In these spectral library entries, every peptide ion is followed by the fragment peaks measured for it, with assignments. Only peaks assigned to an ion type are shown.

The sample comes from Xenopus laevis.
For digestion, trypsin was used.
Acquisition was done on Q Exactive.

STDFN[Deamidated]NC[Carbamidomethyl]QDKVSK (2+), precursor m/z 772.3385
120.0810 28 immonium F
129.1020 40 y1-H2O+
130.0870 16 y1-NH3+
147.1130 40 y1+
161.0920 28 a2+
171.0760 35 b2-H2O+
189.0870 40 b2+
216.1350 20 y2-H2O+
234.1450 100 y2+
263.1040 8 int DF
286.1030 74 b3-H2O+
304.1140 94 b3+
333.2130 35 y3+
378.1320 12 int DFN[Deamidated]
404.1210 5 int C[Carbamidomethyl]QD
423.1860 25 a4+
433.1740 5 b4-H2O+
451.1820 6 b4+
461.3090 24 y4+
489.7370 26 y8++
538.2460 5 y9-H2O++
547.2570 26 y9++
566.2110 8 b5+
576.3340 12 y5+
612.2760 17 y10-NH3++
620.7870 75 y10++
678.2990 46 y11++
680.2580 7 b6+
704.3940 5 y6+
763.8270 30 parent-NH3++
847.3950 6 y7-NH3+
864.4220 34 y7+
978.4680 50 y8+
1076.4700 16 y9-NH3+
1093.4900 89 y9+
1240.5601 19 y10+
1310.5200 15 b11+
P(correct): 0.99

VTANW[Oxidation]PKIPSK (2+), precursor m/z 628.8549
87.0559 9 immonium N
129.1020 49 y1-H2O+
130.0860 13 y1-NH3+
147.1130 31 y1+
183.1130 27 b2-H2O+
185.0930 6 int PS
186.0880 7 int AN
201.1230 32 b2+
226.1550 22 int PK
234.1450 16 y2+
254.1500 18 b3-H2O+
287.1350 7 int TAN
313.1880 9 y3-H2O+
317.1250 7 int NW[Oxidation]
331.1970 100 y3+
339.2390 9 int PKI
386.2030 9 b4+
427.2490 7 y4-NH3+
444.2810 9 y4+
484.2700 6 y8-H2O++
528.7970 13 y9++
579.3220 13 y10++
588.2750 6 b5+
619.8450 7 parent-H2O++
669.4300 38 y6+
813.4200 6 b7+
853.4950 20 y7-H2O+
926.5110 11 b8+
985.5380 7 y8+
1056.5800 9 y9+
P(correct): 0.90